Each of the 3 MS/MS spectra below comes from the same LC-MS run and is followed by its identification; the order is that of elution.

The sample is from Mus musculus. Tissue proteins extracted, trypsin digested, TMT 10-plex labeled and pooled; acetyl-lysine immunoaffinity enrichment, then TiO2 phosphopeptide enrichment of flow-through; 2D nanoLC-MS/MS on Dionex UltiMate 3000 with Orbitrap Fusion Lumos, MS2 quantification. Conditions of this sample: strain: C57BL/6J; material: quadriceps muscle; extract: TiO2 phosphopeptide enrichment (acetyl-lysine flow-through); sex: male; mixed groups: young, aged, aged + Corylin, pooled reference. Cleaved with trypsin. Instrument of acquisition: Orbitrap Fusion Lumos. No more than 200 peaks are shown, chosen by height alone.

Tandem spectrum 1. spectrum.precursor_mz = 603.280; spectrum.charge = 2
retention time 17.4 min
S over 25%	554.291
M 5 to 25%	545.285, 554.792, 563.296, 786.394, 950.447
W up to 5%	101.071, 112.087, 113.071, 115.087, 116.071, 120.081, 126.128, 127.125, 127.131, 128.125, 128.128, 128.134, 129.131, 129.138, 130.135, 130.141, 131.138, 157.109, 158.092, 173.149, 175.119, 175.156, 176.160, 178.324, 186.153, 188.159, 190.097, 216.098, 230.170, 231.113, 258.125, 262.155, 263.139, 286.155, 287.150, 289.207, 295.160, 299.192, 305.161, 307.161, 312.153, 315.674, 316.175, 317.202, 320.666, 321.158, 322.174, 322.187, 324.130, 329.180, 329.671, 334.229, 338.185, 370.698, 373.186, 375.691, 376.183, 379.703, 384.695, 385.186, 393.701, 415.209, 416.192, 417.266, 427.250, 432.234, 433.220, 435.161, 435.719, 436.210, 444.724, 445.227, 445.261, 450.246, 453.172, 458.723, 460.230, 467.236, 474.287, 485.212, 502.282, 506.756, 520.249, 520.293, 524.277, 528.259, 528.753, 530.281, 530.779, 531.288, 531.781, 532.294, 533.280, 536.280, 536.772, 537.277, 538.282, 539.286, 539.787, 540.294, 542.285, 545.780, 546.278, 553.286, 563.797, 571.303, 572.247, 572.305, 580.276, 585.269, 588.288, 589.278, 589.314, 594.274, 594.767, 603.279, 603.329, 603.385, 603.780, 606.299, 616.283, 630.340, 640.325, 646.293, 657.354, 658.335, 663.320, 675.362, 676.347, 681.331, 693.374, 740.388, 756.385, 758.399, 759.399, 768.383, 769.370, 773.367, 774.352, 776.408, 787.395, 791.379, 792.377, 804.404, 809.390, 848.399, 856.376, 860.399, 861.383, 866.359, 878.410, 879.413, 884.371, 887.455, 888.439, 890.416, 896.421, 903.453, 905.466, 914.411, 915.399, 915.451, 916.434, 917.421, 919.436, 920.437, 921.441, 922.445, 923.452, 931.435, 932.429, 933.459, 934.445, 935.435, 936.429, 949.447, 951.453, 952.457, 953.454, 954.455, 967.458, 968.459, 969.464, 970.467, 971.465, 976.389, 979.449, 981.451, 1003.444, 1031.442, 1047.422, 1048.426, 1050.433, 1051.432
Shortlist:
1. [TMT6plex]-SQGS[Phospho]SQFR (confidence 0.98)
PTMs: a TMT 6/10/11-plex tag on the N-terminus and phosphorylation on S4 | Cleavages seen: 7 of 7 | Protein: Serine/threonine-protein phosphatase 2A 56 kDa regulatory subunit alpha isoform (Ppp2r5a, Q6PD03)
What each peak is: precursor-H3PO4²⁺ at 554.29, precursor-H3PO4²⁺ iso1 at 554.79, b6-H3PO4 at 786.39, precursor²⁺ at 603.28, y1 at 175.12, whole tag at 230.17, b4-H3PO4 at 571.30, y4 at 537.28, reporter ion at 129.13, b5-H3PO4 at 658.34, y2-NH3 at 305.16, reporter ion at 128.13, reporter ion at 126.13, reporter ion at 130.14, imm. F at 120.08, reporter ion at 131.14, b7-H3PO4 at 933.46, reporter ion at 127.13, reporter ion at 128.13, b1 at 317.20, y7-H3PO4 at 791.38, b2 at 445.26, reporter ion at 129.14, reporter ion at 130.14, reporter ion at 127.13, y1-NH3 at 158.09, y2 at 322.19, b3 at 502.28, y6-H3PO4 at 663.32, precursor-H2O²⁺ at 594.27, precursor²⁺ iso1 at 603.78, y3 at 450.25, a1 at 289.21, a2 at 417.27, y5-H3PO4 at 606.30, imm. R-NH3 at 112.09, b6 at 884.37, b6-H3PO4 iso1 at 787.40, b2-H2O at 427.25, a3 at 474.29, imm. Q at 101.07, precursor-NH3²⁺ at 594.77, y4 iso1 at 538.28, y3-NH3 at 433.22, y4-NH3 at 520.25, b6-H2O at 866.36, int(SQ) at 216.10, a6 at 856.38, b4-H3PO4 iso1 at 572.31, y3-H2O at 432.23, reporter ion at 128.13, a7 at 1003.44, b7 at 1031.44, y1-H2O at 157.11, y7-H3PO4 iso1 at 792.38

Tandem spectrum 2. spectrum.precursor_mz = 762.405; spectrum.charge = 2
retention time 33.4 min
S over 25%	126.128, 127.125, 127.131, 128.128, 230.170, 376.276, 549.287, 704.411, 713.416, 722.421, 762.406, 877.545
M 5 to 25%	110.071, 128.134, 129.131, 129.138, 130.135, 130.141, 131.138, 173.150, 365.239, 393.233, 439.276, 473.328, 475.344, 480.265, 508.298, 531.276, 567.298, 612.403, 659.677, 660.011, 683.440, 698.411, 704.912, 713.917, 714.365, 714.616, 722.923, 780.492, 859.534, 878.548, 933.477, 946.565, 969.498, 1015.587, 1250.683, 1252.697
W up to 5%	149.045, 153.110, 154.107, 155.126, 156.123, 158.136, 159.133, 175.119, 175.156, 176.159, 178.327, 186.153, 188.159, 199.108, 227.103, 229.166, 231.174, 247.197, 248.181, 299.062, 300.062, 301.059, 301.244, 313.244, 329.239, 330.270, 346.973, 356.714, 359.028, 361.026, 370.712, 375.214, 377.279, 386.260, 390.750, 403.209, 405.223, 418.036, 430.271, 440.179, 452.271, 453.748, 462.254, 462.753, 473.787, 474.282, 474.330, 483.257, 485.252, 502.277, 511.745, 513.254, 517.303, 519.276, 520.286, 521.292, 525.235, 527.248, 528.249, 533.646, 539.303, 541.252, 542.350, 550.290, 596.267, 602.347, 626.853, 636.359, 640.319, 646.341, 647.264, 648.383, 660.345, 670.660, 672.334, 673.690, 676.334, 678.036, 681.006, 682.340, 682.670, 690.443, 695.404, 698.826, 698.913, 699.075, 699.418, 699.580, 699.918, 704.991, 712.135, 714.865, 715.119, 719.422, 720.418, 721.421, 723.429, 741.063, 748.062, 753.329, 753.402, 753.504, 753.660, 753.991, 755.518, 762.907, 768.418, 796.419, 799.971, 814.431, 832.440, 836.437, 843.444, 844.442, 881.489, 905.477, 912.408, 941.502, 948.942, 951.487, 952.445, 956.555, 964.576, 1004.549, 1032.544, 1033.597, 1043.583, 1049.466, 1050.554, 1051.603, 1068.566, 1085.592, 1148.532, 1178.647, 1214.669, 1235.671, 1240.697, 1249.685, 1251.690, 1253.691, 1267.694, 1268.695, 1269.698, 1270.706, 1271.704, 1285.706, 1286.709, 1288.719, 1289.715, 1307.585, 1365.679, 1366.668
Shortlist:
1. [TMT6plex]-YSS[Phospho]PPAHVK[TMT6plex] (confidence 0.99)
PTMs: a TMT 6/10/11-plex tag on the N-terminus, phosphorylation on S3 and a TMT 6/10/11-plex tag on K9 | Cleavages seen: 8 of 8 | Protein: Titin (Ttn, A2ASS6)
What each peak is: b3-H3PO4 at 549.29, y6 at 877.55, precursor-H3PO4²⁺ at 713.42, whole tag at 230.17, precursor²⁺ at 762.41, y1 at 376.28, reporter ion at 127.13, reporter ion at 127.13, reporter ion at 128.13, reporter ion at 126.13, reporter ion at 128.13, y2 at 475.34, reporter ion at 129.14, reporter ion at 130.14, b1 at 393.23, reporter ion at 130.14, y3 at 612.40, y5 at 780.49, reporter ion at 129.13, reporter ion at 131.14, a1 at 365.24, b2 at 480.27, y6 iso1 at 878.55, y6²⁺ at 439.28, precursor-H3PO4²⁺ iso1 at 713.92, y7-H3PO4 at 946.57, y4 at 683.44, imm. H at 110.07, int(PPAHV) at 502.28, precursor²⁺ iso1 at 762.91, y8-H3PO4 at 1033.60, int(PPAH) at 403.21, b3-H3PO4 iso1 at 550.29, b2-H2O at 462.25, b6-H3PO4 at 814.43, precursor-H2O²⁺ at 753.40, b8-H3PO4 at 1050.55, b7-H3PO4 at 951.49, int(PAHV) at 405.22, a2 at 452.27, b7 at 1049.47, y8-H3PO4²⁺ at 517.30, b6 at 912.41, y5²⁺ at 390.75, y1 iso1 at 377.28, b4-H3PO4 at 646.34, b7²⁺ at 525.24, whole tag iso1 at 231.17, y7-H3PO4²⁺ at 473.79, b8 at 1148.53, b3 at 647.26

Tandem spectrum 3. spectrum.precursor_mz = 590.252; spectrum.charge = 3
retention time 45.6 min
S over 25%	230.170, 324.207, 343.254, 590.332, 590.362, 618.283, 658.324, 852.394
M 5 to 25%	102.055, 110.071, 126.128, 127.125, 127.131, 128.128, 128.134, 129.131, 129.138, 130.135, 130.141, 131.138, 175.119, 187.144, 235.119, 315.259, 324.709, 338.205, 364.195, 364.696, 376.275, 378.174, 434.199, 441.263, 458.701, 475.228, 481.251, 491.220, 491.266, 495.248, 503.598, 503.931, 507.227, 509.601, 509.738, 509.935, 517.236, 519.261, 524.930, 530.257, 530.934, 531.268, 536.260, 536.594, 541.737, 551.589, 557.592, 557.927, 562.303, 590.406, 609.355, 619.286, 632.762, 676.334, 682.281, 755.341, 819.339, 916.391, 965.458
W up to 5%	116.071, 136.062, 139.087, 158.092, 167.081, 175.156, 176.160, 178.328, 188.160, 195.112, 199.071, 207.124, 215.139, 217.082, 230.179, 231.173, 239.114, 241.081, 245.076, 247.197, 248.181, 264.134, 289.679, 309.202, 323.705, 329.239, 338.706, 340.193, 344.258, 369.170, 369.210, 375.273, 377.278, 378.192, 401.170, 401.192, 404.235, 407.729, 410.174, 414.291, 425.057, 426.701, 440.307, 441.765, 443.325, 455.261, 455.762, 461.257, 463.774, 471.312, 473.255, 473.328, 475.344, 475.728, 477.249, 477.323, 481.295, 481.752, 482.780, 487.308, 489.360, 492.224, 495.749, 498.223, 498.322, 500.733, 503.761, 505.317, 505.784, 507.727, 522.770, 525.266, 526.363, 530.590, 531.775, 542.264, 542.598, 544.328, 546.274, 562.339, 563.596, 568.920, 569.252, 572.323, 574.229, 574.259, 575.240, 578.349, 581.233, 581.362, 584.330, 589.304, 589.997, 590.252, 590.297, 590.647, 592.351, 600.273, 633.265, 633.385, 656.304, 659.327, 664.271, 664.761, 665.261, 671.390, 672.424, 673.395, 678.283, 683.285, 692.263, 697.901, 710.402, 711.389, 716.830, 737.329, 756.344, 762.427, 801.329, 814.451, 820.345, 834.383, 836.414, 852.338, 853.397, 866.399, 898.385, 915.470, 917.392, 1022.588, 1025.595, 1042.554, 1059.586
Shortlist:
1. [TMT6plex]-IPC[Methylthio]S[Phospho]PPHTM[Oxidation]GSDR (confidence 0.99)
PTMs: a TMT 6/10/11-plex tag on the N-terminus, methylthio (MMTS) blocking on C3, phosphorylation on S4 and oxidation on M9 | Cleavages seen: 9 of 12 | Protein: 3',5'-cyclic-AMP phosphodiesterase 4C (Pde4c, Q3UEI1)
What each peak is: b1 at 343.25, whole tag at 230.17, b4-H3PO4 at 658.32, y6-CH4SO at 618.28, y8-CH4SO at 852.39, y1 at 175.12, precursor-H3PO4³⁺ at 557.59, a1 at 315.26, y7-CH4SO at 755.34, y9²⁺ at 507.23, y6 at 682.28, y9-CH4SO²⁺ at 475.23, reporter ion at 129.13, reporter ion at 128.13, reporter ion at 130.14, y7 at 819.34, y5-CH4SO at 517.24, y8 at 916.39, reporter ion at 129.14, reporter ion at 131.14, precursor-H3PO4³⁺ iso1 at 557.93, reporter ion at 130.14, reporter ion at 128.13, reporter ion at 126.13, imm. H at 110.07, reporter ion at 127.13, y10-H3PO4²⁺ at 541.74, reporter ion at 127.13, b7-H3PO4²⁺ at 495.25, y4 at 434.20, y7-CH4SO²⁺ at 378.17, y8²⁺ at 458.70, y6-CH4SO iso1 at 619.29, b4-H3PO4 iso1 at 659.33, y9-CH4SO²⁺ iso1 at 475.73, y8-CH4SO²⁺ at 426.70, y8-CH4SO iso1 at 853.40, y7-CH4SO iso1 at 756.34, y5 at 581.23, whole tag iso1 at 231.17, precursor³⁺ at 590.25, precursor-CH4SO³⁺ at 568.92, b2 at 440.31, precursor-CH4SO³⁺ iso1 at 569.25, y9²⁺ iso1 at 507.73, b1 iso1 at 344.26, y7²⁺ at 410.17, y7-H2O at 801.33, y12-H3PO4²⁺ at 664.76, y8 iso1 at 917.39, y1-NH3 at 158.09, y9-H2O²⁺ at 498.22, y6-H2O at 664.27, y7 iso1 at 820.35, y6 iso1 at 683.29, b7-H3PO4²⁺ iso1 at 495.75, y8-H2O at 898.39, y12-H3PO4²⁺ iso1 at 665.26, y7-H2O²⁺ at 401.17